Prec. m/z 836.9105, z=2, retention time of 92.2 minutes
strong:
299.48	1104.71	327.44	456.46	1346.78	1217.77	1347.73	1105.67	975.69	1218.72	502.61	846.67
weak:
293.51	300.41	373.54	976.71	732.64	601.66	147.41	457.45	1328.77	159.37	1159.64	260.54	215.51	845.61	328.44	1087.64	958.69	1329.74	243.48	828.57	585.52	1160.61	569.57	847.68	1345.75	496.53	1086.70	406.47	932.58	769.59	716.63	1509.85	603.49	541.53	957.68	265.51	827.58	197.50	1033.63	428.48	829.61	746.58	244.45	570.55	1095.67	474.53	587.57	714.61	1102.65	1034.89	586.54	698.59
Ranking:
1) YYEIEENMVELIK 99%
Chemical formula: C76H117N15O25S
Theoretical neutral mass: 1671.8066 Da
Precursor error: -0.1 ppm
Bonds covered: 11 of 12
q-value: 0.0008
Measured neutral mass: 1671.806 Da
Stretches of unproven order: none
Assigned peaks:
y(1): 147.41
y(2): 260.54
y(3): 373.54
y(4): 502.61
y(5): 601.66
y(6): 732.64
y(7): 846.67
y(8): 975.69
y(9): 1104.71
y(10): 1217.77
y(11): 1346.78
b(2): 327.44
b(3): 456.46
b(4): 569.57
b(5): 698.59
b(6): 827.58
y(2)-NH3: 243.48
y(6)-H2O: 714.61
y(8)-H2O: 957.68
y(8)-NH3: 958.69
y(9)-H2O: 1086.70
y(9)-NH3: 1087.64
y(11)-H2O: 1328.77
a(2): 299.48
a(3): 428.48
a(4): 541.53
b(3) 13C: 457.45
y(7) 13C: 847.68
y(8) 13C: 976.71
y(9) 13C: 1105.67
y(10) 13C: 1218.72
y(11)-H2O 13C: 1329.74
y(11) 13C: 1347.73

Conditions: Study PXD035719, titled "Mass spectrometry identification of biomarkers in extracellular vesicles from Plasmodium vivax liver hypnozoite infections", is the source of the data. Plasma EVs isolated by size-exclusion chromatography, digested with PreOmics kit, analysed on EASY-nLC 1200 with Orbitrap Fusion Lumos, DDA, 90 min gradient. Conditions of this sample: material: plasma extracellular vesicles. The protein sample was treated with trypsin for digestion. MS instrument: Orbitrap Fusion Lumos | fragmentation: HCD. Fragments were measured at unit resolution, so match them within 0.5 m/z.